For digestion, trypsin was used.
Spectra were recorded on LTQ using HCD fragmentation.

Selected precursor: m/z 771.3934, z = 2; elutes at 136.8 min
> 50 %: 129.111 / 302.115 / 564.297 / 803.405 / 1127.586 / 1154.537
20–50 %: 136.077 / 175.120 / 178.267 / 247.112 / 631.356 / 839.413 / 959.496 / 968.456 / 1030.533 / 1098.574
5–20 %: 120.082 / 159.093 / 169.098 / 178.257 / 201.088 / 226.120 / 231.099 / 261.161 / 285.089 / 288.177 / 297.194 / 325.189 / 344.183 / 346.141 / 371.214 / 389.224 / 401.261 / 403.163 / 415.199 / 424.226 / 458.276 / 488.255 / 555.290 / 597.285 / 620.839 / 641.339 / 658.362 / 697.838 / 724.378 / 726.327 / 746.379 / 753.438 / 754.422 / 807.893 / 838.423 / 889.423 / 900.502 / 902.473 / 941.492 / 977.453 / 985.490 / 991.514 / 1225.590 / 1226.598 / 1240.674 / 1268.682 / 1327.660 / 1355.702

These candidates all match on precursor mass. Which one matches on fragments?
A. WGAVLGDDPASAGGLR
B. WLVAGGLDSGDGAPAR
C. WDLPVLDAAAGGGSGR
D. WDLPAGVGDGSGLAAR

D, i.e. WDLPAGVGDGSGLAAR. Looking at matched b and y ions, we get 3 for A, 2 for B, 9 for C and 16 for D.

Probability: 0.99
Assignments:
175.120  y1
631.356  y7
746.379  y8
803.405  y9
902.473  y10
959.496  y11
1030.533  y12
1127.586  y13
564.297  y13++
1240.674  y14
620.839  y14++
1355.702  y15
302.115  b2
415.199  b3
968.456  b10
1225.590  b13
941.492  y11-H2O
555.290  y13-H2O++
169.098  internal PA
226.120  internal PAG
325.189  internal PAGV
159.093  W immonium
1226.598  b13 isotope